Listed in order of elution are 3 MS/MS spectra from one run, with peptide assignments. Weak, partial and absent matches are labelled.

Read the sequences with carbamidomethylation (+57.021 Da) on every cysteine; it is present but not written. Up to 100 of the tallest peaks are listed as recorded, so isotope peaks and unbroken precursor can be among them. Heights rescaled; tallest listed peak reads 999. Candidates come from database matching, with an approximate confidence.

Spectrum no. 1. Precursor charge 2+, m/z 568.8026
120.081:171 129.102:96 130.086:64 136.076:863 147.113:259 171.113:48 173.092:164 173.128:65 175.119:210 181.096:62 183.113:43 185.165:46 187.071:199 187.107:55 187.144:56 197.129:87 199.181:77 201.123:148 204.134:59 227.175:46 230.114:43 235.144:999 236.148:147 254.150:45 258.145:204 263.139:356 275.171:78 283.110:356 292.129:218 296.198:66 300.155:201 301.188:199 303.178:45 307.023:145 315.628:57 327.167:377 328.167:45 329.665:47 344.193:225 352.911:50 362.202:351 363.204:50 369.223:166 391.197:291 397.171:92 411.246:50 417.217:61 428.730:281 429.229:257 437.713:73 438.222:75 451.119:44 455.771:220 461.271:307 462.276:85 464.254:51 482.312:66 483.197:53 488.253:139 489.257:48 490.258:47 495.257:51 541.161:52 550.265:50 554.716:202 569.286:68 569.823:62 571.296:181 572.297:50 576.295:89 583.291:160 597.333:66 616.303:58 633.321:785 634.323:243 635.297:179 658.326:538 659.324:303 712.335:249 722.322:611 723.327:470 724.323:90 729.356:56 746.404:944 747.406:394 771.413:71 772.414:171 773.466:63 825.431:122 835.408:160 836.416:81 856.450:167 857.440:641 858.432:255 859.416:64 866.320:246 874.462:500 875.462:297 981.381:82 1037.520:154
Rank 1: VYQLGDVSQK, probability 99%
Mods: none
Chemical formula: C50H81N13O17
Theoretical neutral mass: 1135.5873 Da
Error: +2.9 ppm
Backbone bonds with an ion: 9 of 9
Precursor neutral mass: 1135.591 Da
Ion assignments: 235.144: a2, 746.404: y7, 136.076: imm(Y), 633.321: y6, 857.440: y8-NH3, 874.462: y8, 747.406: y7 iso1, 263.139: b2, 362.202: y3, 461.271: y4, 875.462: y8 iso1, 391.197: b3, 428.730: y8-H2O²⁺, 147.113: y1, 429.229: y8-H2O²⁺ iso1, 634.323: y6 iso1, 344.193: y3-H2O, 292.129: int YQ, 258.145: y2-NH3, 856.450: y8-H2O, 1037.520: y9, 236.148: a2 iso1, 129.102: y1-H2O, 576.295: y5, 462.276: y4 iso1, 275.171: y2, 130.086: y1-NH3, 187.107: int VS, 363.204: y3 iso1, 171.113: int LG

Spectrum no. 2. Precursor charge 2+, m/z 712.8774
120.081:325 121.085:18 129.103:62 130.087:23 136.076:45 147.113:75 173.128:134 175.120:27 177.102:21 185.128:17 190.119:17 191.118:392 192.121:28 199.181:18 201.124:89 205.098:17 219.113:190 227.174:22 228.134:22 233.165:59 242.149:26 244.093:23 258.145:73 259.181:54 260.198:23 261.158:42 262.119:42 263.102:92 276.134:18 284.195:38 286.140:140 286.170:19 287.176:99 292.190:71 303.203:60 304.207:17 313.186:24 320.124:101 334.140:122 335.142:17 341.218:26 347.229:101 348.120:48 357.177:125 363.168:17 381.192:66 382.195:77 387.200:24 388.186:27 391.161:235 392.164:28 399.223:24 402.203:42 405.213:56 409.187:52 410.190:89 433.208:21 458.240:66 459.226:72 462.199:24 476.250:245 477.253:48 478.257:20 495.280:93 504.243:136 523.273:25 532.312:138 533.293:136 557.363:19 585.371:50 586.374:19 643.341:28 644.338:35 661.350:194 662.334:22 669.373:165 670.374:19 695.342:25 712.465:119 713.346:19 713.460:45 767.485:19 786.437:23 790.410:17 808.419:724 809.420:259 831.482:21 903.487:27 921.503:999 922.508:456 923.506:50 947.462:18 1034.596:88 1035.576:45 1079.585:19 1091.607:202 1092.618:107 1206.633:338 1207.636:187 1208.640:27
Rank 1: AFDGIIFQ[Deamidated]GQSLK, probability 70%; AFDGIIFQGQ[Deamidated]SLK, probability 30%
The fragments leave the site open.
Precursor neutral mass: 1423.740 Da
Ion assignments (top candidate): 921.503: y8, 808.419: y7, 922.508: y8 iso1, 191.118: a2, 1206.633: y11, 120.081: imm(F), 809.420: y7 iso1, 476.250: a5, 391.161: b4, 1091.607: y10, 661.350: y6, 219.113: b2, 1207.636: y11 iso1, 286.140: int DGI, 532.312: y5, 504.243: b5, 173.128: int SL-CO, 334.140: b3, 1092.618: y10 iso1, 320.124: int FDG, 347.229: y3, 263.102: int FD, 201.124: int SL, 1034.596: y9, 147.113: y1, 129.103: y1-H2O, 233.165: int IF-CO, 923.506: y8 iso2, 477.253: a5 iso1, 261.158: int IF, 284.195: int GII, 192.121: a2 iso1, 643.341: y6-H2O, 392.164: b4 iso1, 903.487: y8-H2O, 1208.640: y11 iso2, 462.199: int FQ[Deamidated]GQ, 399.223: int DGII, 260.198: y2, 130.087: y1-NH3, 227.174: int II, 433.208: int FDGI, 478.257: a5 iso2, 121.085: imm(F) iso1, 199.181: int II-CO, 363.168: a4, 335.142: b3 iso1, 790.410: y7-H2O

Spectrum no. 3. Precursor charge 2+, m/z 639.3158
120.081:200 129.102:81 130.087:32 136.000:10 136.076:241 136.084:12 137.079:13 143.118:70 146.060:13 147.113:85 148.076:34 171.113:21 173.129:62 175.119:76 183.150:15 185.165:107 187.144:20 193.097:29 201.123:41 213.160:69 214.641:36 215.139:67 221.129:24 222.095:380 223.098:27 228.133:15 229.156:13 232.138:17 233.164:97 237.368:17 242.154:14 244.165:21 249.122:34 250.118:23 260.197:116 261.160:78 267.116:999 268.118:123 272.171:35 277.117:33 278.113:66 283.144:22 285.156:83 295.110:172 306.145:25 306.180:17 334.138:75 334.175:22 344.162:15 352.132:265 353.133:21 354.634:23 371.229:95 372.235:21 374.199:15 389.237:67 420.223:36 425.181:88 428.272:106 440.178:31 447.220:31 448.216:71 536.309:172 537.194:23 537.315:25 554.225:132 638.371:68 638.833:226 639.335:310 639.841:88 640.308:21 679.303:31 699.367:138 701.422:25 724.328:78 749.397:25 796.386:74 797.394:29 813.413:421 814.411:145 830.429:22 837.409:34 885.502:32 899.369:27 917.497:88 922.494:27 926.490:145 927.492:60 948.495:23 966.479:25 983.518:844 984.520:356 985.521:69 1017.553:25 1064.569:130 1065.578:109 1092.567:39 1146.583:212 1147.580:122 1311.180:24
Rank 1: MYGINYFEIK, probability 99%
Mods: none
Chemical formula: C61H88N12O16S
Theoretical neutral mass: 1276.6162 Da
Error: +0.7 ppm
Backbone bonds with an ion: 9 of 9
Precursor neutral mass: 1276.617 Da
Ion assignments: 267.116: a2, 983.518: y8, 813.413: y6, 984.520: y8 iso1, 352.132: b3, 136.076: imm(Y), 1146.583: y9, 120.081: imm(F), 536.309: y4, 295.110: b2, 814.411: y6 iso1, 926.490: y7, 699.367: y5, 554.225: int NYFE, 268.118: a2 iso1, 1147.580: y9 iso1, 260.197: y2, 371.229: y3-H2O, 425.181: int NYF, 147.113: y1, 285.156: int GIN, 129.102: y1-H2O, 796.386: y6-NH3, 448.216: int YGIN, 143.118: int GI-CO, 985.521: y8 iso2, 389.237: y3, 278.113: int NY, 927.492: y7 iso1, 249.122: int FE-CO, 277.117: int FE, 130.087: y1-NH3, 440.178: int YFE, 797.394: y6-NH3 iso1, 537.315: y4 iso1, 250.118: int NY-CO, 334.175: int YGI, 171.113: int GI, 353.133: b3 iso1, 372.235: y3-H2O iso1, 228.133: int IN, 137.079: imm(Y) iso1

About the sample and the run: The sample analysed here came from Homo sapiens. Experimental condition: run type: fraction series; strain: HEK293; material: cells; fraction: 13. Spectra were acquired by HCD fragmentation.